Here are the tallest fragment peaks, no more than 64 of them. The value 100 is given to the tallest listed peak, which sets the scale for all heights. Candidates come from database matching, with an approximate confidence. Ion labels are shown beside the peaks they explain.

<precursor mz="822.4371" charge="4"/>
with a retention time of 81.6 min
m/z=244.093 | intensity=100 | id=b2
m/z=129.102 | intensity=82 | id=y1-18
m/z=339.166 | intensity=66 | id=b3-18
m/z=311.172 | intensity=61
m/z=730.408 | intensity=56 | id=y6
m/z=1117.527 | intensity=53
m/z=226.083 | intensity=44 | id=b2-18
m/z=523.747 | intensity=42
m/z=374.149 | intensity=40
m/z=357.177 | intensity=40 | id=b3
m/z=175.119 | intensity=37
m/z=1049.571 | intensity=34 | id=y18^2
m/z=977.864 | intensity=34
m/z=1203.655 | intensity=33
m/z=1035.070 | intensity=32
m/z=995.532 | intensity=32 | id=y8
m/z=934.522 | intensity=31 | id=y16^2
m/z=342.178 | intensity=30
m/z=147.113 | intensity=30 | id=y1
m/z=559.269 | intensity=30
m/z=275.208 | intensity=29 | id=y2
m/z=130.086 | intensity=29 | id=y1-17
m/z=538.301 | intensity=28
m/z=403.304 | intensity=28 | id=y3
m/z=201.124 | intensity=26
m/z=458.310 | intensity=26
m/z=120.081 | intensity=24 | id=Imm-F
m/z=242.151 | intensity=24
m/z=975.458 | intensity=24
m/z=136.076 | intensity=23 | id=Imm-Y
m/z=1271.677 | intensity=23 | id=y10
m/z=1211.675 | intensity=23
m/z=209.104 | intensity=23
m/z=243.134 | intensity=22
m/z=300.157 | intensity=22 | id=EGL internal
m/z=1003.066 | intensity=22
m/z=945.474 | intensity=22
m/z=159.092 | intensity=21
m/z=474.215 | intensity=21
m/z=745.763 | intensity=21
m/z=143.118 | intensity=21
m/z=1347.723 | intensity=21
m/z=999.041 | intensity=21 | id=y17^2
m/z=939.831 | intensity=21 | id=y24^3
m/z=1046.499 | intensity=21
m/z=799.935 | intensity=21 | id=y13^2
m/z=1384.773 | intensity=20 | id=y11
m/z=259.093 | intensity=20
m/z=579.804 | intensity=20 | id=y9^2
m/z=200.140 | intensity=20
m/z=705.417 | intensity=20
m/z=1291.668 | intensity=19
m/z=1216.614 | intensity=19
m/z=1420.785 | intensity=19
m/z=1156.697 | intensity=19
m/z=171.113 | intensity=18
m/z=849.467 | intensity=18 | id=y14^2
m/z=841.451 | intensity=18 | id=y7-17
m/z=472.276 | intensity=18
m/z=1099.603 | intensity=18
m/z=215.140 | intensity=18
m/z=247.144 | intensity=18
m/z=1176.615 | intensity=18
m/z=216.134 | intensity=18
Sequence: ENILEEFSKVTEGLVDVILYHQPDDKKK (confidence 99%)
Modifications: none
Chemical formula: C148H236N36O48
Calculated mass: 3285.7133 Da
Mass error: +1.8 ppm
Intensity explained: 45%
Backbone bonds with an ion: 16 of 27
Organism: Homo sapiens
Residues whose order the peaks leave open: E1-N2, E5-V10, G13-L14, D16-V17, H21-Q22, P23-D25
Likely also present: VFAARDDEAAAVALSSLIHALDDLDM[+15.9949]VAIVR [z=4] - y1 175.12, b2 247.14, y4 458.31, b9 975.46, b10 1046.50, b11 1117.53

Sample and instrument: The sample under study is from Homo sapiens. Conditions of this sample: clinical group: histologically normal; time: fetal; material: ovary; extract: basic reversed-phase peptide fractionation; method: basic reversed-phase fractionation, LTQ Orbitrap Elite; fraction: 02. Enzyme: trypsin. Peptide fragmentation: HCD.